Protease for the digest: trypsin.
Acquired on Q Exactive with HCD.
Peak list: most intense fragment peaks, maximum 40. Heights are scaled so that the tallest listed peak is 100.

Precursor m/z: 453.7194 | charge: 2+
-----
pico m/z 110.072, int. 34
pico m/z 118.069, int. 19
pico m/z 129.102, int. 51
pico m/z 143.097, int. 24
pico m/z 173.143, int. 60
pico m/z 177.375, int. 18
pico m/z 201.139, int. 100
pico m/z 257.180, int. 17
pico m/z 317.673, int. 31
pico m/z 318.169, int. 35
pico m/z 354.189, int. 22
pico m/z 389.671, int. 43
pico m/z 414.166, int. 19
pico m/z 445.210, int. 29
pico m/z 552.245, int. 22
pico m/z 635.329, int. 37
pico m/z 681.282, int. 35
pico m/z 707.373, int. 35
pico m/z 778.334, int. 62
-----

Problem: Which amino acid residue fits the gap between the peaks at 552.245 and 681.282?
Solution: The gap amounts to 129.037; the matching residue is glutamate (E) at residue mass 129.043.

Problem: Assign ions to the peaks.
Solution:
y(6)+ 778.334
y(6)++ 389.671
y(5)+ 681.282
precursor-NH3++ 445.210
y(4)+ 552.245

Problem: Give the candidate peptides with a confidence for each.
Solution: KPEDFDR
Estimated confidence: secure

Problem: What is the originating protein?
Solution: Chlorophyll a-b binding protein, chloroplastic (LOC112281732, A0A2K1KQ91), residues 119 to 125 (shared; other genes: 2).

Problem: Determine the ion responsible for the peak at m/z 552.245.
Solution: The ion y(4)+ accounts for m/z 552.245: the last 4 residues (DFDR), charge 1+.

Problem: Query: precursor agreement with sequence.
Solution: The calculated m/z comes out at 453.7194, for an error of -0.1 ppm.